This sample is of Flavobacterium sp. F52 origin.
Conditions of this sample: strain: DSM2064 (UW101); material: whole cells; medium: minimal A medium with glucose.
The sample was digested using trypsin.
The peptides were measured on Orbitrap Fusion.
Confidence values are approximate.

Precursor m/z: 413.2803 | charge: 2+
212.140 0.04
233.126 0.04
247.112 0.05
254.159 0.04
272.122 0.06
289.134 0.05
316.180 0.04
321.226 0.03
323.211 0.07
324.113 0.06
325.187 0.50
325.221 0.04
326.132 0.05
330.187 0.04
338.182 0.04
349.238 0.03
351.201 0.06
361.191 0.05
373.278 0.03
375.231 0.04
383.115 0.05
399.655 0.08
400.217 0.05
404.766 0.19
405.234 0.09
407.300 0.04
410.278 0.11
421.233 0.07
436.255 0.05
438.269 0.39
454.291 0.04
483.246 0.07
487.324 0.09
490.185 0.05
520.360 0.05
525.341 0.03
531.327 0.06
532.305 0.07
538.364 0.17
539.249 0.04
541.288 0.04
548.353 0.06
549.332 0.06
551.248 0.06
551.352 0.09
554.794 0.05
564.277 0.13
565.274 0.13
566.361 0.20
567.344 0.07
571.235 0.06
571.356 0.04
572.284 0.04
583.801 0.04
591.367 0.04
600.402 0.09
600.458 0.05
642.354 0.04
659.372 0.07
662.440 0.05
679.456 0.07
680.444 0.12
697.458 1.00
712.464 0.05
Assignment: KPLNILK
Confidence: 95%
PTMs: none
Formula: C39H72N10O9
Error: -2.8 ppm
Share of listed intensity explained: 52%
Labelled peaks:
212.140 0.04 ?
233.126 0.04 ?
247.112 0.05 ?
254.159 0.04 ?
272.122 0.06 ?
289.134 0.05 ?
316.180 0.04 ?
321.226 0.03 b3-H2O
323.211 0.07 ?
324.113 0.06 ?
325.187 0.50 int. PLN
325.221 0.04 ?
326.132 0.05 ?
330.187 0.04 ?
338.182 0.04 ?
349.238 0.03 y6 2+
351.201 0.06 ?
361.191 0.05 ?
373.278 0.03 y3
375.231 0.04 ?
383.115 0.05 ?
399.655 0.08 ?
400.217 0.05 ?
404.766 0.19 parent-NH3 2+
405.234 0.09 ?
407.300 0.04 ?
410.278 0.11 ?
421.233 0.07 ?
436.255 0.05 b4-NH3
438.269 0.39 int. PLNI
454.291 0.04 ?
483.246 0.07 ?
487.324 0.09 y4
490.185 0.05 ?
520.360 0.05 ?
525.341 0.03 ?
531.327 0.06 ?
532.305 0.07 ?
538.364 0.17 ?
539.249 0.04 ?
541.288 0.04 ?
548.353 0.06 b5-H2O
549.332 0.06 b5-NH3
551.248 0.06 ?
551.352 0.09 int. PLNIL
554.794 0.05 ?
564.277 0.13 ?
565.274 0.13 ?
566.361 0.20 b5
567.344 0.07 ?
571.235 0.06 ?
571.356 0.04 ?
572.284 0.04 ?
583.801 0.04 ?
591.367 0.04 ?
600.402 0.09 y5
600.458 0.05 ?
642.354 0.04 ?
659.372 0.07 ?
662.440 0.05 ?
679.456 0.07 b6
680.444 0.12 y6-NH3
697.458 1.00 y6
712.464 0.05 ?